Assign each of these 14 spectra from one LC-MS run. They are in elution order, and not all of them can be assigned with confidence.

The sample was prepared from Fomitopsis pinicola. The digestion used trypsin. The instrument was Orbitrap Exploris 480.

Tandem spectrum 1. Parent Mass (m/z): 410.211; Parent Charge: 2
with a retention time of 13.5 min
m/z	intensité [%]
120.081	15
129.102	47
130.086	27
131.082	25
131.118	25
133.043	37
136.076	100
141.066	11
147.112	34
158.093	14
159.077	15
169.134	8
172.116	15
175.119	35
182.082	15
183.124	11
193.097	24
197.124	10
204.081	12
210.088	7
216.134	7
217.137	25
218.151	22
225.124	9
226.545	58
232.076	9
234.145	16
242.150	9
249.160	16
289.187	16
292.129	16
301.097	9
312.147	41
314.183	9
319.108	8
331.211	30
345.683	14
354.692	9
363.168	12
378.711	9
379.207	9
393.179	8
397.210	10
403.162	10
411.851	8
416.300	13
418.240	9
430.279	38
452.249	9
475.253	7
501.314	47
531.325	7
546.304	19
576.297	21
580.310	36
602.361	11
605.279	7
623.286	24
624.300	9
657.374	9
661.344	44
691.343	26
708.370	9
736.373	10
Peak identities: 131.082 is a2, 133.043 is imm. C(cam), 141.066 is b2-18, 158.093 is y1-17, 159.077 is b2, 175.119 is y1, 301.097 is b3-18, 314.183 is y3-17, 319.108 is b3, 331.211 is y3, 430.279 is y4, 501.314 is y5, 661.344 is y6
Top candidate: GTC[+57.0215]AVGVR (confidence 0.99)
PTMs: carbamidomethylation on C3 | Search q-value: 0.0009

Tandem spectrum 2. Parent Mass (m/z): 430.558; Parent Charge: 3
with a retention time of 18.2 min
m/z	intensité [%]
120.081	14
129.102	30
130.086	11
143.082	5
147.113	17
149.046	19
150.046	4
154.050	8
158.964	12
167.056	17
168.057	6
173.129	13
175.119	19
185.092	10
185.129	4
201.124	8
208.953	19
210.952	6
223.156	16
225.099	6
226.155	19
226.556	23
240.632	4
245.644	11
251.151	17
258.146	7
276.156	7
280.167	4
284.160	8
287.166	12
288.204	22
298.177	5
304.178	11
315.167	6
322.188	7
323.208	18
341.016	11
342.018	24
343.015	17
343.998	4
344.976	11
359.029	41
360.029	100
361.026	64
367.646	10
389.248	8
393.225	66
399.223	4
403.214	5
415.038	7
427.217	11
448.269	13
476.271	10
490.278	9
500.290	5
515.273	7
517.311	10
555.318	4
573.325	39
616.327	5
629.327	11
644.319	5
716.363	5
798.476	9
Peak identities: 120.081 is imm. F, 175.119 is y1, 288.204 is y2, 304.178 is b2, 315.167 is y5-17^2, 389.248 is y3, 515.273 is b4, 517.311 is y4, 629.327 is y5-17, 644.319 is b5
Top candidate: FRPNEEQTIR (confidence 0.90)
PTMs: none | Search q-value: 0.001
Looks chimeric with: HLAAPPKPSIEK/3 at m/z 429.92, with 147.113 is y1, 251.151 is b2, 276.156 is y2, 322.188 is b3, 393.225 is b4, 476.271 is y4, 490.278 is b5, 573.325 is y5, 798.476 is y7

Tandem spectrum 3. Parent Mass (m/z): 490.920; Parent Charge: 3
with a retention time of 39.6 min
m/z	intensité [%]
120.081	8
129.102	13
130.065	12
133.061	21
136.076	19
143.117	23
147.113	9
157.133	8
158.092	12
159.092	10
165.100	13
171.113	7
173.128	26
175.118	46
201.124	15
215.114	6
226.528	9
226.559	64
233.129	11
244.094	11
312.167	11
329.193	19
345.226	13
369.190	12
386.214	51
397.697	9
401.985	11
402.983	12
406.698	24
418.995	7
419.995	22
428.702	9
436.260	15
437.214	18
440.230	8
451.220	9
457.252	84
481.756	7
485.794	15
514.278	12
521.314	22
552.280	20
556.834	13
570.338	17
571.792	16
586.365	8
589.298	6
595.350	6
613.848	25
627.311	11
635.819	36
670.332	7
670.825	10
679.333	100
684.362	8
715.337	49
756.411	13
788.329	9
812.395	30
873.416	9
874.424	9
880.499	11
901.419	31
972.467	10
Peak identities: 158.092 is y1-17, 159.092 is imm. W, 165.100 is y3^2, 173.128 is a2, 175.118 is y1, 201.124 is b2, 215.114 is y2-17, 244.094 is int(QD), 312.167 is y3-17, 329.193 is y3, 369.190 is y4-17, 386.214 is y4, 440.230 is y5-17, 451.220 is b7^2, 457.252 is y5, 514.278 is y9^2, 570.338 is y6, 571.792 is b10^2, 627.311 is y11-17^2, 635.819 is y11^2, 670.332 is y12-18^2, 670.825 is y12-17^2, 679.333 is y12^2, 715.337 is b6, 756.411 is y7, 901.419 is b7
Top candidate: LSQDRDWLAGPGR (confidence 0.99)
PTMs: none | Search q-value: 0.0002

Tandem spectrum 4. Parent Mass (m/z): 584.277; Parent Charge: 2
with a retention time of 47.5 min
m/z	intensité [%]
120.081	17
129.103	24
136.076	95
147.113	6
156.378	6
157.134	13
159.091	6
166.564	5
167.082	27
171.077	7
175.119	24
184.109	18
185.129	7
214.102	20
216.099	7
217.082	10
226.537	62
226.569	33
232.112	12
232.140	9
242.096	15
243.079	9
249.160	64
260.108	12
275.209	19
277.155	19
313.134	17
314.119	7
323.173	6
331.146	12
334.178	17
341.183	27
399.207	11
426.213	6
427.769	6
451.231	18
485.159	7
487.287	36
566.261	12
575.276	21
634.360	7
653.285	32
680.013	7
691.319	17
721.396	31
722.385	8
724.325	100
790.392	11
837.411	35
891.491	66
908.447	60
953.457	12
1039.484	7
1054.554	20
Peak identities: 120.081 is imm. F, 175.119 is y1, 232.112 is a2, 242.096 is b2-18, 243.079 is b2-17, 260.108 is b2, 313.134 is b3-18, 314.119 is b3-17, 331.146 is b3, 426.213 is b4-18, 451.231 is y3, 566.261 is y4, 575.276 is precursor-18^2, 653.285 is y5, 724.325 is y6, 837.411 is y7, 908.447 is y8, 1039.484 is y9
Top candidate: QMAIASDFER (confidence 0.99)
PTMs: none | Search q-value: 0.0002

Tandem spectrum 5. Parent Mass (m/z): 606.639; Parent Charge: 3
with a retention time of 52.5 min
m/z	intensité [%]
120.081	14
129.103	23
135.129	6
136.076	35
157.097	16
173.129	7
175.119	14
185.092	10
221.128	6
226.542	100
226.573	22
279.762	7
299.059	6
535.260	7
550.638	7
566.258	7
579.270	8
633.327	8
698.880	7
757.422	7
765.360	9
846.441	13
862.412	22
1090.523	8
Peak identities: 157.097 is a2, 175.119 is y1, 185.092 is b2, 579.270 is y5, 765.360 is y6, 862.412 is y7, 1090.523 is y9
Top candidate: SPSSLAGKIDPWSTESR (confidence 0.90)
PTMs: none | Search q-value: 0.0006

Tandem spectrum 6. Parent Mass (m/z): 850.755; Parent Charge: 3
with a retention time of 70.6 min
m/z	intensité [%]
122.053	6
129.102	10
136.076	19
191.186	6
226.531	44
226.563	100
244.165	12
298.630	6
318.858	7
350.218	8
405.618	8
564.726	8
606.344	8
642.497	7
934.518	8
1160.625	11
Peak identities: 350.218 is b3, 606.344 is y5, 934.518 is y8, 1160.625 is y10
Top candidate: VHLIPASDTPDEDPETLNANVFR (confidence 0.60) or another sequence or form (confidence 0.40)

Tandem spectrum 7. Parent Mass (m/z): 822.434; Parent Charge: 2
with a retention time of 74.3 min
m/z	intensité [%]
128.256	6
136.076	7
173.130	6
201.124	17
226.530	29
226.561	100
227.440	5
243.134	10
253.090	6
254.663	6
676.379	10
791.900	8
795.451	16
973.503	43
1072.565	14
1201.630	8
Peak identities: 173.130 is a2, 201.124 is b2, 973.503 is y10, 1072.565 is y11, 1201.630 is y12
Top candidate: SLLEEVGGNVDLAATR (confidence 0.90)
PTMs: none | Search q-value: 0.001

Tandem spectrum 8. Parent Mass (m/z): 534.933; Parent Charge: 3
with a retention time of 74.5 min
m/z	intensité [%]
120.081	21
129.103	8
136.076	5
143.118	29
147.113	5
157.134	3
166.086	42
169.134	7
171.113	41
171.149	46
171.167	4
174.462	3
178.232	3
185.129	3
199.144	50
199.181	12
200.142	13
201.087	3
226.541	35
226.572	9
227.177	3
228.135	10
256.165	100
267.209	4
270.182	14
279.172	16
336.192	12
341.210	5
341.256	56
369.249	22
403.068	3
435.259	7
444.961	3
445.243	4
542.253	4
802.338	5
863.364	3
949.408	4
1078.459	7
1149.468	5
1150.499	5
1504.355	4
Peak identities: 120.081 is imm. F, 129.103 is y1-18, 147.113 is y1, 199.181 is a2, 227.177 is b2, 542.253 is y4, 802.338 is y6, 949.408 is y7, 1078.459 is y8, 1149.468 is y9
Top candidate: LLNLAEFMEHEEK (confidence 0.90)
PTMs: none | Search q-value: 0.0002

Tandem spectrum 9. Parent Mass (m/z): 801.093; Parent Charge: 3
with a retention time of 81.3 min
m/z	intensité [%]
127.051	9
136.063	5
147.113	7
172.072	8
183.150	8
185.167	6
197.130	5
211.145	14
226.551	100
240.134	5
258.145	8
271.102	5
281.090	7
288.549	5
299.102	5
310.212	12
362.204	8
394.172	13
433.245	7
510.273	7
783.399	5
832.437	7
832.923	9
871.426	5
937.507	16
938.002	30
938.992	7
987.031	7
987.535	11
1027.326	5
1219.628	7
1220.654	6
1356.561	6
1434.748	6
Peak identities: 147.113 is y1, 172.072 is b2, 258.145 is y2-17, 299.102 is b4-17, 310.212 is int(IVP), 362.204 is y3, 433.245 is y4, 510.273 is b6-18, 832.437 is y15^2, 937.507 is y17^2, 938.002 is y17^2 M+1, 987.031 is y18^2, 987.535 is y18^2 M+1
Top candidate: GNGSIVPLVMDVTDKESIIASQK (confidence 0.90)
PTMs: none | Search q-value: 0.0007

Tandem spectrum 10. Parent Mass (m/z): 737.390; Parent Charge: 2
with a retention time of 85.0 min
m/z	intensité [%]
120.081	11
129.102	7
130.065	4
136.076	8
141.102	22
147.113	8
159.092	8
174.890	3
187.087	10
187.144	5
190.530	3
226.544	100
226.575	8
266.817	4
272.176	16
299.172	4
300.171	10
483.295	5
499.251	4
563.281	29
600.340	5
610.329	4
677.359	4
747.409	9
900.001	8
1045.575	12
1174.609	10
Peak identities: 120.081 is imm. F, 129.102 is y1-18, 147.113 is y1, 159.092 is imm. W, 272.176 is a2, 299.172 is int(GGLA), 300.171 is b2, 563.281 is y5, 747.409 is y7, 1045.575 is y11, 1174.609 is y12
Top candidate: LWEGGLAAIPDGFK (confidence 0.90)
PTMs: none | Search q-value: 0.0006

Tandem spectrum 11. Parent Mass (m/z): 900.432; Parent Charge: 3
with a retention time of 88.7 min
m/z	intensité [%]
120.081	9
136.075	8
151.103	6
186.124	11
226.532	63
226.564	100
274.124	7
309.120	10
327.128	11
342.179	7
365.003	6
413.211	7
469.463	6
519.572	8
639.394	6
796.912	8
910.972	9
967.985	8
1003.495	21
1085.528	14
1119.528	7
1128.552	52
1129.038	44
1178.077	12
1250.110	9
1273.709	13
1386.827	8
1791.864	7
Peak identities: 136.075 is imm. Y, 327.128 is b4-18, 967.985 is y17^2, 1003.495 is y18^2, 1119.528 is y20-18^2, 1128.552 is y20^2, 1178.077 is y21^2, 1250.110 is y23^2
Top candidate: EAGSVSYADIDRDSPGEGILEYLSR (confidence 0.60) or another sequence or form (confidence 0.40)

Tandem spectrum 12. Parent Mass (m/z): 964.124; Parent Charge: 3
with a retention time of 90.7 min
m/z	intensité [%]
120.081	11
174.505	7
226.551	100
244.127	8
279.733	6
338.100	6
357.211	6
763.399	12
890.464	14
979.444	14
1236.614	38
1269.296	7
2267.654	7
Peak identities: 120.081 is imm. F, 244.127 is b3, 357.211 is b4, 763.399 is y7, 1236.614 is y11
Top candidate: TAALVSTDGSIESYC[+57.0215]VPNFDSPSVFAR (confidence 0.60) or another sequence or form (confidence 0.40)

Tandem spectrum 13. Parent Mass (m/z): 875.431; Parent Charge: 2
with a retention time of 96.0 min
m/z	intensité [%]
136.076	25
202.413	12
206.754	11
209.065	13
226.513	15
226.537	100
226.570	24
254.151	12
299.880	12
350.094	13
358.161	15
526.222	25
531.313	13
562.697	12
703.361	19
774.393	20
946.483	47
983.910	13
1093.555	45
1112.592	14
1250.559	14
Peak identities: 358.161 is int(LED), 531.313 is y5, 703.361 is y7, 774.393 is y8, 946.483 is y10, 1093.555 is y11
Top candidate: EGLEDLFATAGDDGLVK (confidence 0.90)
PTMs: none | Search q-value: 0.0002

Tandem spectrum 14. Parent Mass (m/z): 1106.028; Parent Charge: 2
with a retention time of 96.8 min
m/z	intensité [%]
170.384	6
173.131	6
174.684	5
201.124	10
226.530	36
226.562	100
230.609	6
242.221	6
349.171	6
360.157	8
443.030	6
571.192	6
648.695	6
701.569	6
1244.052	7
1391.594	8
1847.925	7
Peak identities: 173.131 is a2, 201.124 is b2, 349.171 is y3
Top candidate: TVLMDLFAEAGNTDVEGVDSK (confidence 0.60) or another sequence or form (confidence 0.40)